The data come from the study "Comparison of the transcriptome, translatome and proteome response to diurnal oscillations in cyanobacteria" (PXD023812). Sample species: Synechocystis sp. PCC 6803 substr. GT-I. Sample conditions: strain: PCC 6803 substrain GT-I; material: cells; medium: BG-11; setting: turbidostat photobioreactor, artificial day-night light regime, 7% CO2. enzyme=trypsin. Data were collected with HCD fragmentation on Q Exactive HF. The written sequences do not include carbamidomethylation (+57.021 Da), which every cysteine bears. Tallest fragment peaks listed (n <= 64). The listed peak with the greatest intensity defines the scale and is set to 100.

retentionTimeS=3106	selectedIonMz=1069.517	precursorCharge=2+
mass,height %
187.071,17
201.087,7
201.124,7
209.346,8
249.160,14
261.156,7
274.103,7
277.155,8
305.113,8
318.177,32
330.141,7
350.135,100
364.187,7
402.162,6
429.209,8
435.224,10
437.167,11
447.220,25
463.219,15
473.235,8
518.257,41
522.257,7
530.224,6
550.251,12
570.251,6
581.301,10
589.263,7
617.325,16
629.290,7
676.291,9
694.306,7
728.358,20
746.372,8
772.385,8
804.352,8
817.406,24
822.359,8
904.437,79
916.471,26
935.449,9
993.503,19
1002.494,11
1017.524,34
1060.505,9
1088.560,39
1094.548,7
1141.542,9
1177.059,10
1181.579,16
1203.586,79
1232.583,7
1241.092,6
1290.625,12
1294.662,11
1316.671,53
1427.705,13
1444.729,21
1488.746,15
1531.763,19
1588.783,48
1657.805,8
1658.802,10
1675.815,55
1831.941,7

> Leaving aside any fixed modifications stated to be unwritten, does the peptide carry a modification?
Yes, specifically formylation on T15.

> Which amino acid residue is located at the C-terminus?
Lysine, written K.

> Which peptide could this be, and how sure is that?
GEYLSGSQLDALSAT[Formyl]VAEGNK
Match confidence: highly likely

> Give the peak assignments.
b2 at 187.071 | internal AT[Formyl] at 201.087 | internal LS at 201.124 | internal YL-CO at 249.160 | y2 at 261.156 | internal YL at 277.155 | y3 at 318.177 | b3 at 350.135 | internal YLS at 364.187 | y4-H2O at 429.209 | a4 at 435.224 | y4 at 447.220 | b4 at 463.219 | y5 at 518.257 | a5 at 522.257 | b5 at 550.251 | b6-H2O at 589.263 | y6 at 617.325 | b7-H2O at 676.291 | b7 at 694.306 | y7-H2O at 728.358 | y7 at 746.372 | b8-H2O at 804.352 | y8 at 817.406 | b8 at 822.359 | y9 at 904.437 | b9 at 935.449 | y10 at 1017.524 | precursor-H2O²⁺ at 1060.505 | y11 at 1088.560 | y12 at 1203.586 | y13 at 1316.671 | y14-NH3 at 1427.705 | y14 at 1444.729 | y15 at 1531.763 | y16 at 1588.783 | y17-H2O at 1657.805 | y17-NH3 at 1658.802 | y17 at 1675.815

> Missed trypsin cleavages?
No site was missed.